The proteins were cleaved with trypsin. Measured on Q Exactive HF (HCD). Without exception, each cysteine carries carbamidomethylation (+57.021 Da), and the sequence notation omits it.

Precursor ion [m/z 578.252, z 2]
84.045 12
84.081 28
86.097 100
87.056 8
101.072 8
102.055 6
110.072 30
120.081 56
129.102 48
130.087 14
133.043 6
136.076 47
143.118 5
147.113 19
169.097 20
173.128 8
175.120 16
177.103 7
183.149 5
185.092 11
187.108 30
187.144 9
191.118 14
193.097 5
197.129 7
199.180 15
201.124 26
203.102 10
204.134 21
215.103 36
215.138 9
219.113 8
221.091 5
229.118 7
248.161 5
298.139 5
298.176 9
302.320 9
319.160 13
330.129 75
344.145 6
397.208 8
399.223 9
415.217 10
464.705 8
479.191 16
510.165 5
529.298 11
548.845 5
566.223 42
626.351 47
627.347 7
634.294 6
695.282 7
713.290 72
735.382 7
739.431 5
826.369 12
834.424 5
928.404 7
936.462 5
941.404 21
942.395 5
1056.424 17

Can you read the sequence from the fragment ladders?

In neutral form, the 2+ precursor at m/z 578.252 has a mass of 1154.489 Da.

y series | from C-terminus | start H2O + H+ (19.018):
y1 147.113: +128.095 = K
y2 204.134: +57.021 = G
y3 319.160: +115.026 = D
y4 479.191: +160.031 = C(+57.02)
y5 566.223: +87.032 = S
y6 713.290: +147.067 = F
y7 826.369: +113.079 = L/I
y8 941.404: +115.035 = D
y9 1056.424: +115.020 = D
The whole peptide (MH+) lies 99.07 above the last y ion, matching V

Start at 1.007 (a proton) and follow the b series from the N-terminus:
b2 215.103: +214.096 = a gap that may be D + V (this step gives no order)
b3 330.129: +115.026 = D

Matched peptide: VDDIFSCDGK. Calculated mass: 1154.491 Da. These steps cannot tell L from I.

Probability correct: 0.99
Identified fragments: {"imm(K-17)": 84.08, "imm(L/I)": 86.10, "imm(F)": 120.08, "y1-18": 129.10, "y1-17": 130.09, "imm(C(cam))": 133.04, "y1": 147.11, "a2": 187.11, "DI-28 internal": 201.12, "y2": 204.13, "b2": 215.10, "DI internal": 229.12, "y3": 319.16, "b3": 330.13, "DDI internal": 344.15, "y4": 479.19, "FSCD internal": 510.17, "y5": 566.22, "y6-18": 695.28, "y6": 713.29, "y7": 826.37, "y8": 941.40, "y9": 1056.42}